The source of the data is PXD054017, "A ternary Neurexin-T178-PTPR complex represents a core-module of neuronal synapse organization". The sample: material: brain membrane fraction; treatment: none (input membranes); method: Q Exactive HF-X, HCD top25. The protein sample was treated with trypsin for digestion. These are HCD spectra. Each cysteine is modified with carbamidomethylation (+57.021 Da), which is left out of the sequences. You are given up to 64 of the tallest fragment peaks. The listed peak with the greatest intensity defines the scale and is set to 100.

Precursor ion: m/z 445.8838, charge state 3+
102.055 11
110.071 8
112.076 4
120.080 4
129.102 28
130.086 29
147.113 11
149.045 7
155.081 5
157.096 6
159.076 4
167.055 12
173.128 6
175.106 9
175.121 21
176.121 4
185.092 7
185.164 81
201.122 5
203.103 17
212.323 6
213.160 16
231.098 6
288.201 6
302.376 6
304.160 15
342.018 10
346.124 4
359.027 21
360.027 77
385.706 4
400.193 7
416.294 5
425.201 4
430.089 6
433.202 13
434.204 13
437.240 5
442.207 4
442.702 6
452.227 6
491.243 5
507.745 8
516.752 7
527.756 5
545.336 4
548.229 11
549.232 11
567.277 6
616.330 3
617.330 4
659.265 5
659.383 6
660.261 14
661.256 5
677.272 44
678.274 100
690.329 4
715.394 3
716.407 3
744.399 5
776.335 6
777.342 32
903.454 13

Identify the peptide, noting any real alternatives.
TTTEDENEKLR
Confidence: 0.99
Other contenders: nothing close

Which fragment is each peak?
immonium E = 102.055; a2 = 175.106; y1 = 175.121; y1 isotope = 176.121; b2-H2O = 185.092; b2 = 203.103; y2 = 288.201; b3 = 304.160; int TED = 346.124; y6-H2O 2+ = 385.706; y3 = 416.294; b4 = 433.202; y7 2+ = 452.227; y8-H2O 2+ = 507.745; y8 2+ = 516.752; y4 = 545.336; b5 = 548.229; y9 2+ = 567.277; b6-H2O = 659.265; y5 = 659.383; b6 = 677.272; y7 = 903.454

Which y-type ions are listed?
y1, y2, y3, y4, y5, y7, y8 and y9.

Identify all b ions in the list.
b2, b3, b4, b5 and b6.

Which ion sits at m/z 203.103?
m/z 203.103 is b2: the first 2 residues (TT), charge 1+.